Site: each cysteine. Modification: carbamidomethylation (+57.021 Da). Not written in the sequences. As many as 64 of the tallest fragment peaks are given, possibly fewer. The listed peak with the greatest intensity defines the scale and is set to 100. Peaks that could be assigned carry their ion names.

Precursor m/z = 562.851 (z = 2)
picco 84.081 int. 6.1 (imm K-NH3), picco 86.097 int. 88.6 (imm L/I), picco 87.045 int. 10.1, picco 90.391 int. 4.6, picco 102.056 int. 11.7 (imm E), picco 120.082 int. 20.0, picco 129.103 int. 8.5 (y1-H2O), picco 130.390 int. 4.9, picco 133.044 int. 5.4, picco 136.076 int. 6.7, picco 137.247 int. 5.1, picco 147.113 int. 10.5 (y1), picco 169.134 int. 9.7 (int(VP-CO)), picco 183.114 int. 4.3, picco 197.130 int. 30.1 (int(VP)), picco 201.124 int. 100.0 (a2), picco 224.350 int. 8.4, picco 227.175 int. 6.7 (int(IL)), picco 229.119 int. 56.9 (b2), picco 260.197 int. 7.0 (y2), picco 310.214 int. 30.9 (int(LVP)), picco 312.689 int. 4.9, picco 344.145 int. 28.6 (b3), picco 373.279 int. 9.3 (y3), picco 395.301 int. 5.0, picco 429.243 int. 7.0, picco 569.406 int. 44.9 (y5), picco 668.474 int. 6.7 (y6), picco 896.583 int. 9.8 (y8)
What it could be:
1. VEDLVPVILK (high)
Mods: none | Chemical formula: C53H93N11O15 | Protein match: ubiquitinyl hydrolase 1 (SMACR_02643, A0A8S9A397) | Protein positions: 758-767 | Species: Sordaria macrospora | Neutral mass: 1123.687 Da

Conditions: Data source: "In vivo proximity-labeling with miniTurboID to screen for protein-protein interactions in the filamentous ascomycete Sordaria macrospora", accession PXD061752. Species of origin: Sordaria macrospora. Proximity labeling (BioID) with a smaller miniTurboID biotin ligase was tested in the filamentous fungus Sordaria macrospora, using the STRIPAK interactor SCI1 as bait. Strains expressing SCI1-TurboID, SCI1-miniTurboID (complementing a sci1 deletion) or free TurboID (control) were grown in three biological replicates, and biotinylated proteins were enriched and identified by label-free LC-MS. Cleavage enzyme: trypsin. The measurements were made on Q Exactive HF. Peaks come from MaxQuant's processed lists, in which most multiply charged fragments are given as 1+.